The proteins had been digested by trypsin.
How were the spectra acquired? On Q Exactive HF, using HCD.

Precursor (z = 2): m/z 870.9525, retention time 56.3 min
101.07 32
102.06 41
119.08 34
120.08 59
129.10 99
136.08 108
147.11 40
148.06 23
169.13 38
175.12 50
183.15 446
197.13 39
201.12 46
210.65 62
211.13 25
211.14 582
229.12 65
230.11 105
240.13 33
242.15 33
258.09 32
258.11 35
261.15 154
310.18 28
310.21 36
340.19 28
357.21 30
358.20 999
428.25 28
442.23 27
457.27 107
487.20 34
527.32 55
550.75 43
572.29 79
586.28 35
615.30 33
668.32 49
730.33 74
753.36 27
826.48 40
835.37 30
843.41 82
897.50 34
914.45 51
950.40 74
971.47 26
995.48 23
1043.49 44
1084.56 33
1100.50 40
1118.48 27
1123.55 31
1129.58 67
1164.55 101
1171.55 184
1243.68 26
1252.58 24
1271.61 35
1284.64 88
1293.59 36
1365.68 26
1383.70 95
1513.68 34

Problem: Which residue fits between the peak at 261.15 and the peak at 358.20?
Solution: It works out to 97.05, which fits proline (P) (residue mass 97.05).

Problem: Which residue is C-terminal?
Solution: Glutamate, written E.

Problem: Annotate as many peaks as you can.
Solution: 148.06 (y(1) +E) | 261.15 (y(2) +L) | 358.20 (y(3) +P) | 457.27 (y(4) +V) | 229.12 (b(2) +VE) | 487.20 (b(4) +EE) | 615.30 (b(5) +K) | 730.33 (b(6) +D) | 843.41 (b(7) +I) | 914.45 (b(8) +A) | 1043.49 (b(9) +E) | 550.75 (b(10)++ +G) | 1171.55 (b(11) +A) | 586.28 (b(11)++) | 1284.64 (b(12) +I) | 1383.70 (b(13) +V) | 340.19 (y(3)-H2O) | 1365.68 (b(13)-H2O) | 201.12 (a(2)) | 169.13 (int VP-CO) | 183.15 (int PL-CO) | 197.13 (int VP) | 211.14 (int PL) | 242.15 (int GAI) | 258.11 (int AEG) | 310.21 (int IVP) | 357.21 (int KDI) | 428.25 (int KDIA) | 102.06 (immonium E)

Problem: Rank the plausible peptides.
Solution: VEEEKDIAEGAIVPLE
Conf.: 99%

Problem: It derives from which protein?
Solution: Uncharacterized protein LOC116304415 (LOC116304415, A0A6P8IV47, Actinia tenebrosa), residues 490 to 505.

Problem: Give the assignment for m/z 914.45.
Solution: The ion at m/z 914.45 is b(8), corresponding to the first 8 residues (VEEEKDIA), charge 1+.

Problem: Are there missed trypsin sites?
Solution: Number missed: 1, directly after K5.

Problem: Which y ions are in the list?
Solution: y1, y2, y3 and y4.